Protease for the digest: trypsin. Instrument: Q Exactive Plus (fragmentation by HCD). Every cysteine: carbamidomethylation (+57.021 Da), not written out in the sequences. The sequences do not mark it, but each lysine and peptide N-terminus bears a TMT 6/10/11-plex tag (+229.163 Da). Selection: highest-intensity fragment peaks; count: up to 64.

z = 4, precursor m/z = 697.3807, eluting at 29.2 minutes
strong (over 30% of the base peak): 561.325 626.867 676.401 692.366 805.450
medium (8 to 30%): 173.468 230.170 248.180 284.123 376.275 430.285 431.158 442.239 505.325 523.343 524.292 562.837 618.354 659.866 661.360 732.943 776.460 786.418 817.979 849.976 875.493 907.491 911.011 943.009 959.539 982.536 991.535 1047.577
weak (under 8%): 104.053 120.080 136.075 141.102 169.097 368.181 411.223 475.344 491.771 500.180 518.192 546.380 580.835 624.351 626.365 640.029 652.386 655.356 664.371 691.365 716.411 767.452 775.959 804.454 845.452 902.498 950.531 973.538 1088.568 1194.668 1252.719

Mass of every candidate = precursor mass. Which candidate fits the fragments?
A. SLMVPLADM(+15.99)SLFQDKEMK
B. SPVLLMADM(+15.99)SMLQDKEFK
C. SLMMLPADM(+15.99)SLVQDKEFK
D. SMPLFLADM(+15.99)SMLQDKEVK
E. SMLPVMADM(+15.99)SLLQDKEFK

Answer: C

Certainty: 0.99
Annotation:
* 376.275 = y1
* 523.343 = y2
* 652.386 = y3
* 505.325 = y4^2
* 562.837 = y5^2
* 1252.719 = y6
* 626.867 = y6^2
* 676.401 = y7^2
* 732.943 = y8^2
* 776.460 = y9^2
* 849.976 = y10^2
* 907.491 = y11^2
* 943.009 = y12^2
* 991.535 = y13^2
* 661.360 = y13^3
* 786.418 = y16^3
* 430.285 = b2
* 561.325 = b3
* 692.366 = b4
* 805.450 = b5
* 902.498 = b6
* 973.538 = b7
* 1088.568 = b8
* 618.354 = y6-NH3^2
* 767.452 = y9-H2O^2
* 817.979 = y10-CH4SO^2
* 875.493 = y11-CH4SO^2
* 911.011 = y12-CH4SO^2
* 959.539 = y13-CH4SO^2
* 982.536 = y13-H2O^2
* 664.371 = a4
* 141.102 = internal PA-CO
* 169.097 = internal PA
* 284.123 = internal PAD
* 431.158 = internal PADM(+15.99)
* 518.192 = internal PADM(+15.99)S
* 104.053 = imm M
* 120.080 = imm F
* 230.170 = cleaved tag